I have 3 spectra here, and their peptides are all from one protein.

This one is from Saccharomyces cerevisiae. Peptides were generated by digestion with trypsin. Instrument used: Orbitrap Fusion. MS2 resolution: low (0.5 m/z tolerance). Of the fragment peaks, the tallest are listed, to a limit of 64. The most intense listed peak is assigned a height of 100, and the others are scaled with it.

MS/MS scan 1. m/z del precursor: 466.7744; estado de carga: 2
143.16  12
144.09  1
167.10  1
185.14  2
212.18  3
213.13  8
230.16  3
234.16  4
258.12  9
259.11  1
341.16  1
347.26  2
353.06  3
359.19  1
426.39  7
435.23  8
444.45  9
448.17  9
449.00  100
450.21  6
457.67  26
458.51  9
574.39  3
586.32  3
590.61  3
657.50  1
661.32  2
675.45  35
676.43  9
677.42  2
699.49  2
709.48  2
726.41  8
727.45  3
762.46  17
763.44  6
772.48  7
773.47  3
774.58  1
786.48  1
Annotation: y2 +SK = 234.16; y3 +I = 347.26; y5 +NL = 574.39; y6 +T = 675.45; y7 +S = 762.46; b2 +(+57.02)-LS = 258.12; b3 +T = 359.19; b5 +NL = 586.32; b6 +I = 699.49; b7 +S = 786.48; b3-H2O = 341.16; a1 = 143.16; a2 = 230.16; prec-H2O++ = 457.67; y6 isotope = 676.43; y7 isotope = 763.44
Match: (+57.02)-LSTNLISK
Certainty: 85%

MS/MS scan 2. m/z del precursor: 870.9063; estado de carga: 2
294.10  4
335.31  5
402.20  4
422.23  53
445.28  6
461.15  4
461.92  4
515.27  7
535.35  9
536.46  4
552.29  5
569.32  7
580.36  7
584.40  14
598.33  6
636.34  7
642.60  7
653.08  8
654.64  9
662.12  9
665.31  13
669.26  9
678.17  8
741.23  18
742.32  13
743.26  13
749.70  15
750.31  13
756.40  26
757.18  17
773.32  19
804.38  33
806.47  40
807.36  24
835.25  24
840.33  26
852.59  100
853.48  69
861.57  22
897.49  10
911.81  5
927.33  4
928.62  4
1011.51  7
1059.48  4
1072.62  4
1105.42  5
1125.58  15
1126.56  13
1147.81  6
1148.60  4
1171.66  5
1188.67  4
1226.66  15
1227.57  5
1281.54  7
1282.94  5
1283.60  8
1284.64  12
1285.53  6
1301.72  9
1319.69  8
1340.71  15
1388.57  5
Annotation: y3 +TSK = 335.31; y4 +S = 422.23; y5 +I = 535.35; y6 +T = 636.34; y8 +TC(+57.02) = 897.49; y9 +N = 1011.51; y10 +N = 1125.58; y11 +T = 1226.66; y12 +N = 1340.71; y15++ +ISA = 806.47; b5 = 515.27; b10 = 1105.42; b12 +TI = 1319.69; b6-H2O = 598.33; b11-H2O = 1188.67; b12-H2O = 1301.72; b13-H2O = 1388.57; y5 isotope = 536.46; y10 isotope = 1126.56; y11 isotope = 1227.57
Match: EISANTNNTC(+57.02)TISTSK
Certainty: 99%

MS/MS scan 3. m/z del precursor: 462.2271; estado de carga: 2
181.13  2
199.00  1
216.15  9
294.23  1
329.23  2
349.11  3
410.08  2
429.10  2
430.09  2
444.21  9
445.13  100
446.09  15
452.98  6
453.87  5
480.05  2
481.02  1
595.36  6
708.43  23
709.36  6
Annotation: y2 +FK = 294.23; y4 +DE(+57.02) = 595.36; y5 +L = 708.43; b2 +SQ = 216.15; b3 +L = 329.23; b4 +D = 444.21; y5 isotope = 709.36
Match: SQLDE(+57.02)FK
Certainty: 85%

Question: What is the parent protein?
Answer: SWI/SNF global transcription activator complex subunit SWP82 (SWP82, P43554).

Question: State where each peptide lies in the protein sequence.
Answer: LSTNLISK (229-236), EISANTNNTCTISTSK (254-269), SQLDEFK (510-516).

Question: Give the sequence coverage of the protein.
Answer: Coverage by residue: 31 of 623 (5%).